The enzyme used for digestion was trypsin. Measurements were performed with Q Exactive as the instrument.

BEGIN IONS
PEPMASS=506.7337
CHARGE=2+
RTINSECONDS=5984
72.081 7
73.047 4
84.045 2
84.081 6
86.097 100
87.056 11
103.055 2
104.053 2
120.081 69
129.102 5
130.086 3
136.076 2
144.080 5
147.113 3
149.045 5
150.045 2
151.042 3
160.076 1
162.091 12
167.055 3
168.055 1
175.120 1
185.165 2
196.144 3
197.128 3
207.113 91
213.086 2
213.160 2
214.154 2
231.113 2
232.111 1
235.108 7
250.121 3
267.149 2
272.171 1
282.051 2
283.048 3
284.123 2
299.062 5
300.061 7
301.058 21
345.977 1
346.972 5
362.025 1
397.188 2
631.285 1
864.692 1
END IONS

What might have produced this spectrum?
SFFSFFCK
Confidence: 0.98

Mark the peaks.
K-NH3 immonium = 84.081, F immonium = 120.081, y_1-H2O = 129.102, y_1-NH3 = 130.086, y_1 = 147.113, a_2 = 207.113, y_2-H2O = 232.111, b_2 = 235.108, y_2 = 250.121, y_3 = 397.188, y_5 = 631.285